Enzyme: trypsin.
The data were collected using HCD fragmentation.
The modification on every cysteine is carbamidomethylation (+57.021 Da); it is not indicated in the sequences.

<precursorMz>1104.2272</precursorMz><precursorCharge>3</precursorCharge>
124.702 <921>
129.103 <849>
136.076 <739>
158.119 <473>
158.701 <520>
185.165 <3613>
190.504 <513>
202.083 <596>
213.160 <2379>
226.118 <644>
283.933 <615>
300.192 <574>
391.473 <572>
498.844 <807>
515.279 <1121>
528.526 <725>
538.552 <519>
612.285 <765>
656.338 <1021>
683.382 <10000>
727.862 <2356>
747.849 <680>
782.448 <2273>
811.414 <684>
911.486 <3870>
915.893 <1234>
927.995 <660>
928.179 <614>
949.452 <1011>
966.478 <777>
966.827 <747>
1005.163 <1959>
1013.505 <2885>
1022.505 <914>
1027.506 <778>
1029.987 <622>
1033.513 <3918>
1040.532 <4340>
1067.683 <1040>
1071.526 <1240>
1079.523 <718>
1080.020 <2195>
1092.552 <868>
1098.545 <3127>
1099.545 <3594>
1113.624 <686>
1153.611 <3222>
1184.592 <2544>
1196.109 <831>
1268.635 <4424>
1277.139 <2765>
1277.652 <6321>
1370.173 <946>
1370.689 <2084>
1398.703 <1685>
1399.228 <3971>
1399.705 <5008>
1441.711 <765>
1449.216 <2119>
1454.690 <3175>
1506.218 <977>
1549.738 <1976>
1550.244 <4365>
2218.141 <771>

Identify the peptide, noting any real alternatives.
VLSNTGWGQTQIKQDTVWDIEEVPRPEGK (0.99)

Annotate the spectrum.
y6 (683.382) | y11 (1268.635) | y27(2+) 13C (1550.244) | y9 (1040.532) | y8 (911.486) | a2 (185.165) | y10 (1153.611) | y12 (1454.690) | precursor-NH3(3+) (1098.545) | y17(2+) (1013.505) | y22(2+) (1277.139) | y20(2+) (1184.592) | b2 (213.160) | y12(2+) (727.862) | y7 (782.448) | y25(2+) (1449.216) | y27(2+) (1549.738) | y24(2+) (1398.703) | b5 (515.279) | y16(2+) (949.452) | y26(2+) (1506.218) | y23(2+) (1370.173) | y9-H2O (1022.505) | y1-H2O (129.103) | b19(2+) (1079.523) | b3 (300.192)

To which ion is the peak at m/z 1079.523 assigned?
m/z 1079.523 is identified as b19(2+), representing the first 19 residues (VLSNTGWGQTQIKQDTVWD), charge 2+.

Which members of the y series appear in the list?
y6, y7, y8, y9, y10, y11, y12, y16, y17, y20, y22, y23, y24, y25, y26 and y27.

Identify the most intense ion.
The peak at m/z 683.382 is the ion y6, which here means the last 6 residues (PRPEGK), charge 1+.